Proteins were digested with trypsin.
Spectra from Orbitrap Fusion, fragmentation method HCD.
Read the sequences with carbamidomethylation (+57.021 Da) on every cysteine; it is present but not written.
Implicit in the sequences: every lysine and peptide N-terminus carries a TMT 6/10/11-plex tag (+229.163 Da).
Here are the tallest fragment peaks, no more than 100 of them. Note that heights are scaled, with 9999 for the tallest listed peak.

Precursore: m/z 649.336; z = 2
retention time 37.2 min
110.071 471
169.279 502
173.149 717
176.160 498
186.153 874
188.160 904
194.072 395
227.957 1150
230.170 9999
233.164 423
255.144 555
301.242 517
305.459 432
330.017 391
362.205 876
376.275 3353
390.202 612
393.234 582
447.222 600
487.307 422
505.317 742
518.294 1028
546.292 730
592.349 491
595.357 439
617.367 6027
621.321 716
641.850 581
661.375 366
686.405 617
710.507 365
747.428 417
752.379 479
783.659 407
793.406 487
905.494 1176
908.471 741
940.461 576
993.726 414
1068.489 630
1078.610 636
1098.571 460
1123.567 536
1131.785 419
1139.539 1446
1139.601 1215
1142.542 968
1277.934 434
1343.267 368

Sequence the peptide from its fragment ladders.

Taking the precursor at m/z 649.336 with its charge of 2+, we get a neutral mass of 1296.657 Da.

From the C-terminus, the y series, with water plus one proton (19.018) as its origin:
y1 376.275: +357.257 = K(+229.16)
y2 505.317: +129.042 = E
y3 592.349: +87.032 = S
y4 752.379: +160.030 = C(+57.02)
y? 908.471: +156.092 = a gap, perhaps R, or G + V
What is left from the last y ion to MH+: 389.19 = C(+57.02) with the terminal +229.16

With a proton (1.007) as the starting point, the b ladder from the N-terminus reads:
b1 390.202: +389.195 = C(+57.02) with the terminal +229.16
b2 447.222: +57.020 = G
b3 546.292: +99.070 = V

Matched peptide: CGVCSEK. Calculated mass: 1296.657 Da.

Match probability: 0.99
Peak annotations:
- 230.170: intact tag
- 376.275: y1
- 518.294: a3
- 362.205: a1
- 505.317: y2
- 908.471: y6
- 546.292: b3
- 390.202: b1
- 447.222: b2
- 592.349: y3
- 752.379: y4
- 487.307: y2-H2O